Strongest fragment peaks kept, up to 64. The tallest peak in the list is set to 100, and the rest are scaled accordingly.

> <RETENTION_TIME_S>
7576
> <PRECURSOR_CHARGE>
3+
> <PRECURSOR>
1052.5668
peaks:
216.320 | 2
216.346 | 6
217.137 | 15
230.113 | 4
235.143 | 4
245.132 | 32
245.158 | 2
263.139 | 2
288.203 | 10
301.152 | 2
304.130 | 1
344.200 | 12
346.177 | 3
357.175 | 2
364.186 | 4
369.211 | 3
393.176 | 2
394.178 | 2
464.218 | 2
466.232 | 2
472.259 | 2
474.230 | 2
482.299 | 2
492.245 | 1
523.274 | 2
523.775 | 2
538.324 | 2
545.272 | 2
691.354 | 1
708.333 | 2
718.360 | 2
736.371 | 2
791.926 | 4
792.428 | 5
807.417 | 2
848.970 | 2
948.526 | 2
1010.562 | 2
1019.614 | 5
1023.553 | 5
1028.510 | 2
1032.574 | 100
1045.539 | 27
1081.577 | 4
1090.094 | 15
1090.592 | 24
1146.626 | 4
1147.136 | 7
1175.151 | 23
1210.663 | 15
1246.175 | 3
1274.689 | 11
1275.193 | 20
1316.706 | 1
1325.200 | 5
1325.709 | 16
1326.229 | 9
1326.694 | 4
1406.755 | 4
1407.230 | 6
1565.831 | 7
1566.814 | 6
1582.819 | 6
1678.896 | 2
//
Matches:
1) LMVYTGAAGIDPATVLPLVIDAGTNREELR | probable
Modifications: none; Matched intensity: 85%; Backbone bonds with an ion: 14 of 29; Protein match: Malolactic enzyme (IGS65_008360, A0AAX1K1Q5); Protein positions: 164-193; Stretches of unproven order: L1-M2, P12-A13, T14-L16, P17-D21, A22-E28, L29-R30
Fragment annotation:
| m/z | ion |
|---|---|
| 217.137 | a2 |
| 230.113 | int TGA |
| 235.143 | int VY-CO |
| 245.132 | b2 |
| 263.139 | int VY |
| 288.203 | y2 |
| 301.152 | int TGAA |
| 344.200 | b3 |
| 346.177 | int VYT-H2O |
| 357.175 | int AGID |
| 364.186 | int VYT |
| 369.211 | int PATV |
| 393.176 | int YTGA |
| 394.178 | int MVY |
| 482.299 | int PATVL |
| 523.274 | y9 2+ |
| 523.775 | y9 2+ isotope |
| 538.324 | int PLVID |
| 718.360 | b7-H2O |
| 736.371 | b7 |
| 791.926 | y14 2+ |
| 792.428 | y14 2+ isotope |
| 807.417 | b8 |
| 948.526 | y17 2+ |
| 1028.510 | y9-NH3 |
| 1032.574 | y19 2+ |
| 1045.539 | y9 |
| 1081.577 | y20-NH3 2+ |
| 1090.094 | y20 2+ |
| 1090.592 | y20 2+ isotope |
| 1146.626 | y21 2+ |
| 1147.136 | y21 2+ isotope |
| 1175.151 | y22 2+ |
| 1210.663 | y23 2+ |
| 1246.175 | y24 2+ |
| 1274.689 | y25 2+ |
| 1275.193 | y25 2+ isotope |
| 1316.706 | y26-NH3 2+ |
| 1325.200 | y26 2+ |
| 1325.709 | y26 2+ isotope |
| 1406.755 | y27 2+ |
| 1565.831 | y14-NH3 |
| 1678.896 | y15-NH3 |

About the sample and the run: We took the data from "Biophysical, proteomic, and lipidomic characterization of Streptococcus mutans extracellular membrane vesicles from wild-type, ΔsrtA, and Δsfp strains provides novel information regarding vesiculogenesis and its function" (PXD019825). organism=Streptococcus mutans serotype C. Conditions of this sample: material: cytoplasmic membrane; medium: Terleckyj defined medium; genotype: sfp deletion. Enzymatic digestion was performed using trypsin. Spectra from Q Exactive HF.